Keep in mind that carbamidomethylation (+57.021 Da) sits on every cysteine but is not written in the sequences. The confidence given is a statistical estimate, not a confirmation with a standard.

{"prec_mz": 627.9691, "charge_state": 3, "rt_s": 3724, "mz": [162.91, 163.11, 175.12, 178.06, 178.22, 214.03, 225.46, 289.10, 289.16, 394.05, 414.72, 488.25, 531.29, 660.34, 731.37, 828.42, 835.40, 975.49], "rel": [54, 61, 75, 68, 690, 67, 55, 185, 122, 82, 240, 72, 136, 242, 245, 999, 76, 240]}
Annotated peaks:
  175.12 y1
  289.10 b2
  289.16 y2
  414.72 y7++
  488.25 y8++
  531.29 y4
  660.34 y5
  731.37 y6
  828.42 y7
  975.49 y8
Candidate peptides:
1. CQFQTK[GG]FPAELENR | secure
Elemental formula: C81H124N24O26S
Matched intensity: 69%
Cleavages seen: 8 of 13
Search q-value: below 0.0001
Source protein: Golgin subfamily A member 7 (GOLGA7, Q7Z5G4)
Protein positions: 24-37
Protein's organism: Homo sapiens
Residues whose order the peaks leave open: C1-Q2, F3-K6, L11-E12

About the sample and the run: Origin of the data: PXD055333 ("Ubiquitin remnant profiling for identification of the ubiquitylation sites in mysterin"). In terms of species, the sample is from Homo sapiens. The sample: strain: HEK293T; material: cells; genotype: mysterin RING finger mutant (H4014N) overexpression; extract: K-ε-GG ubiquitin remnant peptide enrichment. Peptides were produced with trypsin as the protease. Note that the data were acquired on Orbitrap Fusion Lumos with HCD fragmentation.